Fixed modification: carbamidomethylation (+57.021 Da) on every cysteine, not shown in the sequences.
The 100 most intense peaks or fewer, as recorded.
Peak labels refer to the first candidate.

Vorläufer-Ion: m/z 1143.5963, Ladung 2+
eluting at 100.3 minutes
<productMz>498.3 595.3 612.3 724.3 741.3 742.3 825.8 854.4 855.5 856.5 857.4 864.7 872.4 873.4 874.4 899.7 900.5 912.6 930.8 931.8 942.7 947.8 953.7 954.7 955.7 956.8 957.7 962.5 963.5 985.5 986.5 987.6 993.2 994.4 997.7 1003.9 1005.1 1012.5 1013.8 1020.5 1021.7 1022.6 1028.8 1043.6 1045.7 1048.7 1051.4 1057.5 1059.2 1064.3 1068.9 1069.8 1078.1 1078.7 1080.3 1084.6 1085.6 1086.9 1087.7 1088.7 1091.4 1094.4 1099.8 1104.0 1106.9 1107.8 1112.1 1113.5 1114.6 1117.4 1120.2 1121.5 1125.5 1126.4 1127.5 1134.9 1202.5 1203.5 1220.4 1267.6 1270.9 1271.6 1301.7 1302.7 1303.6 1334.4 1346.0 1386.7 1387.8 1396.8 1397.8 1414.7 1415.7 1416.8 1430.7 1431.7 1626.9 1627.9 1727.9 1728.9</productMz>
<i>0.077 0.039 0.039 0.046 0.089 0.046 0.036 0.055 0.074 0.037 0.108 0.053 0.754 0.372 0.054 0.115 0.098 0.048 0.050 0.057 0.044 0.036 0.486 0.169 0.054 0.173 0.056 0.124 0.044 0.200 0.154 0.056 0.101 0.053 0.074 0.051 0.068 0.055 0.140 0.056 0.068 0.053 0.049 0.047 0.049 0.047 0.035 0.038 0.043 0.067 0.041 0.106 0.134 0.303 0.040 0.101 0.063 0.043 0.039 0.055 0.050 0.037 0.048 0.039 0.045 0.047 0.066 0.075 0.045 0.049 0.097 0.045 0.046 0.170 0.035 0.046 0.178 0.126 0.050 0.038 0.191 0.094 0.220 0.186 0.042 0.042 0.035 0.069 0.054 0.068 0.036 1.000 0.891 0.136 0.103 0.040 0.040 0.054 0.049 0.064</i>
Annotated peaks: y8+ 872.4, y9+ 985.5, y10+ 1084.6, y15+ 1626.9, y18++ 993.2, b9+ 986.5, b11+ 1202.5, b12+ 1301.7, b13+ 1414.7, b16+ 1727.9, b18++ 956.8, b19++ 1013.8, b20++ 1078.1, y8-H2O+ 854.4, a13+ 1386.7, b9+ isotope 987.6, y10+ isotope 1085.6, b11+ isotope 1203.5, b12+ isotope 1302.7, b13+ isotope 1415.7, b16+ isotope 1728.9
Match: VSN(deam)KTEGRITDVIPSEAINEL [good]
Calculated mass: 2285.1751 Da; Mass error: +1.3 ppm; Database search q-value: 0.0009; Protein match: Antithrombin-III (SERPINC1, P01008); Precursor neutral mass: 2285.178 Da; Order taken from the database: V1-N3, K4-E6, G7-I9, T10-D11, P14-E16, A17-I18

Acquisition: The sample was prepared from Homo sapiens. The sample: method: Orbitrap Fusion Lumos, chymotrypsin digest, CID. Protease used: chymotrypsin. The technique used to fragment the peptides was CID. Low-resolution MS/MS; allow 0.5 m/z on fragment masses.